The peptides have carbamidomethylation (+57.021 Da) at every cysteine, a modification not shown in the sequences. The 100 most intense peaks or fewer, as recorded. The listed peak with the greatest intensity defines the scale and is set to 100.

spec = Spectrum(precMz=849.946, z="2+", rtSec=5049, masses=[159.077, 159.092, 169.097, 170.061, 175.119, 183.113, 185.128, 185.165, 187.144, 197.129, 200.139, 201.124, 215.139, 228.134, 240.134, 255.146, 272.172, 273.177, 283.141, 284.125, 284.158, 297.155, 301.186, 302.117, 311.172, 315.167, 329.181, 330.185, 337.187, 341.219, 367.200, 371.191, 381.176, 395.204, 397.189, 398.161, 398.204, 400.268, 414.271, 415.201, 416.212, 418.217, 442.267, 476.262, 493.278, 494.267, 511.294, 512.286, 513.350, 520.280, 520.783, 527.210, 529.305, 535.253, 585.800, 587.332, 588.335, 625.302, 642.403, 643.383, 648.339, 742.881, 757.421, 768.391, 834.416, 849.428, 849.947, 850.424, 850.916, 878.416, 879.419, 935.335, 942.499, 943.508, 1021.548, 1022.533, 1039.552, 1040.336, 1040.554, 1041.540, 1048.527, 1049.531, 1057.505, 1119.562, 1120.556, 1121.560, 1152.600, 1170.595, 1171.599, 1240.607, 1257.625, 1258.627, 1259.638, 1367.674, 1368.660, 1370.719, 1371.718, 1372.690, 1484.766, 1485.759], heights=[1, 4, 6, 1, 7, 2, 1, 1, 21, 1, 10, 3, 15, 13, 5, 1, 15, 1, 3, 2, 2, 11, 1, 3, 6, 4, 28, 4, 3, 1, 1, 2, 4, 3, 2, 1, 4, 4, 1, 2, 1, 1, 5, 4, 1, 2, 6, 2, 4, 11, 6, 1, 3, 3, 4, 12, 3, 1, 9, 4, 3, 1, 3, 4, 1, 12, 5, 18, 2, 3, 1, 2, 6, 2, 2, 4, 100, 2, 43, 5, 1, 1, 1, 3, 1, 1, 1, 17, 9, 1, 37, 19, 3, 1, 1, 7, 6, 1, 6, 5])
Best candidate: TLNLSMPGQDELKPR [99%]
Mods: none
Calculated monoisotopic mass: 1697.8771 Da
Matched intensity: 76%
Bond coverage: 12 of 14
Protein match: Cell division protein FtsZ (ftsZ, Q5LU54)
Species: Ruegeria pomeroyi
Fragment ions: 1039.552: y9, 1040.554: y9 13C, 1257.625: y11, 329.181: b3, 187.144: a2, 1258.627: y11 13C, 1170.595: y10, 272.172: y2, 215.139: b2, 228.134: internal LN, 520.280: y9 2+, 297.155: internal NLS-H2O, 200.139: internal LN-CO, 642.403: y5, 1171.599: y10 13C, 1370.719: y12, 175.119: y1, 942.499: y8, 1371.718: y12 13C, 511.294: b5-H2O, 311.172: b3-H2O, 1484.766: y13, 520.783: y9 2+ 13C, 849.947: parent 2+, 442.267: b4, 1485.759: y13 13C, 315.167: internal NLS, 513.350: y4, 1022.533: y9-NH3, 400.268: y3, 330.185: b3 13C, 585.800: y10 2+, 1259.638: y11 13C2, 757.421: y6, 283.141: internal PGQ, 201.124: internal LS, 529.305: b5, 943.508: y8 13C, 1021.548: y9-H2O, 183.113: internal LS-H2O, 414.271: a4, 1057.505: b10, 197.129: b2-H2O, 1152.600: y10-H2O, 1240.607: y11-NH3, 301.186: a3, 527.210: internal PGQDE, 255.146: y2-NH3, 742.881: y13 2+, 341.219: internal LNL, 273.177: y2 13C

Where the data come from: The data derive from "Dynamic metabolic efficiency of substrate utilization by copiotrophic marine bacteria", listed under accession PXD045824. The study's record names Alteromonas macleodii and Ruegeria pomeroyi DSS-3. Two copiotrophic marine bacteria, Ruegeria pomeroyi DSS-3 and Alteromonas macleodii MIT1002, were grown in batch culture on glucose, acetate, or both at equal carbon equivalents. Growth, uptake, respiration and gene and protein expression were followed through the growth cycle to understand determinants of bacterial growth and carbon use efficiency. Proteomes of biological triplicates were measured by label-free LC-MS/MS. Sample details: strain: DSS-3; material: cells; medium: acetate. The peptides result from digestion with trypsin. Spectra were acquired on Orbitrap Fusion.